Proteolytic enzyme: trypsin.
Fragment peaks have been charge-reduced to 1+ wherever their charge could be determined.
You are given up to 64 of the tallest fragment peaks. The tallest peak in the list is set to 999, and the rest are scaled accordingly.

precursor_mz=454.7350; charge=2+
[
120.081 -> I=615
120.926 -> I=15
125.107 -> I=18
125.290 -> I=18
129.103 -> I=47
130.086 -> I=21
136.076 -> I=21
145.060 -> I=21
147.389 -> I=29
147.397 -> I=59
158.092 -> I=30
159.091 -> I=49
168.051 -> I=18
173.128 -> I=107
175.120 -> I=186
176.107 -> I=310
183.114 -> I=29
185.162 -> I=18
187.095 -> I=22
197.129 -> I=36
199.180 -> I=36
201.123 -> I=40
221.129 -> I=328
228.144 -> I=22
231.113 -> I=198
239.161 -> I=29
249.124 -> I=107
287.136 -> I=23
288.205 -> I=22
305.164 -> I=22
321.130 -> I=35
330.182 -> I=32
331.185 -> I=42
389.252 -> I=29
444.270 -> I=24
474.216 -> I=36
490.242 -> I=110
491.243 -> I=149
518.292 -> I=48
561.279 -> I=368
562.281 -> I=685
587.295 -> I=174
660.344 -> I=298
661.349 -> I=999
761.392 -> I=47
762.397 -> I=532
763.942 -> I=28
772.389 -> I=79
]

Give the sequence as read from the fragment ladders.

The precursor ion at m/z 454.7350 carries charge 2+, so its neutral mass is 907.455 Da.

Here is the y series, read from the C-terminus and starting from water plus a proton (19.018):
y1 175.120: +156.102 = R
y3 490.242: +315.122 = a gap (could be E + W, in either order)
y4 561.279: +71.037 = A
y5 660.344: +99.065 = V
y6 761.392: +101.048 = T
Final y -> MH+: 147.07 = F

Combined: FTVA[315.122 Da]R. These steps give only the mass of each gap.

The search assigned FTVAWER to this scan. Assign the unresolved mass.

- WE: calculated 315.122, observed 315.122
Calculated mass 907.455 Da; observed 907.455 Da.

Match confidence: almost certain
Ion assignments: 120.081 -> immonium F, 561.279 -> y4, 221.129 -> a2, 660.344 -> y5, 231.113 -> b2-H2O, 175.120 -> y1, 587.295 -> b5-H2O, 490.242 -> y3, 249.124 -> b2, 173.128 -> int. TV-CO, 159.091 -> immonium W, 761.392 -> y6, 201.123 -> int. TV, 330.182 -> b3-H2O, 158.092 -> y1-NH3, 183.114 -> int. TV-H2O, 287.136 -> y2-NH3